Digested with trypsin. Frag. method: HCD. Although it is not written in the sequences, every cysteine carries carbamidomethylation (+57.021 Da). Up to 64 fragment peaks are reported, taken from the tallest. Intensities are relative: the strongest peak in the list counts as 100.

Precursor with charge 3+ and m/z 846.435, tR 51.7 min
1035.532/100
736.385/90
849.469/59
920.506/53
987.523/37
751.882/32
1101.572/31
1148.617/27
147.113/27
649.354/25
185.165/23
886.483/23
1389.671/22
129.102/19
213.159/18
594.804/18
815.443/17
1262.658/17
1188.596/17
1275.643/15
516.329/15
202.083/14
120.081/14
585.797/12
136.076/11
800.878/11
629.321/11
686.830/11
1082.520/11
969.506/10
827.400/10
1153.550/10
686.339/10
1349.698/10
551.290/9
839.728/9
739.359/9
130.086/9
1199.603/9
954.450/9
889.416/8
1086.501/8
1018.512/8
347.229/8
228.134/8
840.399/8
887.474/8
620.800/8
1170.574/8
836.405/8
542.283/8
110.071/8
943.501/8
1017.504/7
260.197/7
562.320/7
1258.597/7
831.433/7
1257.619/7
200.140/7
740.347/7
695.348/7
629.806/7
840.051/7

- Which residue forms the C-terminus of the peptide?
  That is lysine (K).

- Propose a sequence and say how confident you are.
  VLFRPSDATNSSNLDALSSNTSLK
Confidence: confident, 99%
Alternative assignments: none found

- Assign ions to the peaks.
  F immonium 120.081 | y1-H2O 129.102 | y1-NH3 130.086 | y1 147.113 | a2 185.165 | internal-NL-CO 200.140 | internal-NS 202.083 | b2 213.159 | internal-NL 228.134 | y2 260.197 | y3 347.229 | b4 516.329 | b10-H2O^2+ 542.283 | b10^2+ 551.290 | y5 562.320 | b11-H2O^2+ 585.797 | b11^2+ 594.804 | b12-H2O^2+ 629.321 | b12-NH3^2+ 629.806 | y6 649.354 | b13-H2O^2+ 686.339 | b13-NH3^2+ 686.830 | b13^2+ 695.348 | y7 736.385 | b14^2+ 751.882 | b15-NH3^2+ 800.878 | b7 815.443 | b16-NH3^2+ 836.405 | y8 849.469 | b8 886.483 | y9 920.506 | y19-NH3^2+ 954.450 | b9-H2O 969.506 | b9 987.523 | y10-NH3 1018.512 | y10 1035.532 | b10 1101.572 | y11 1148.617 | b11 1188.596 | b12-H2O 1257.619 | b12-NH3 1258.597 | y12 1262.658 | b12 1275.643 | y13 1349.698 | b13 1389.671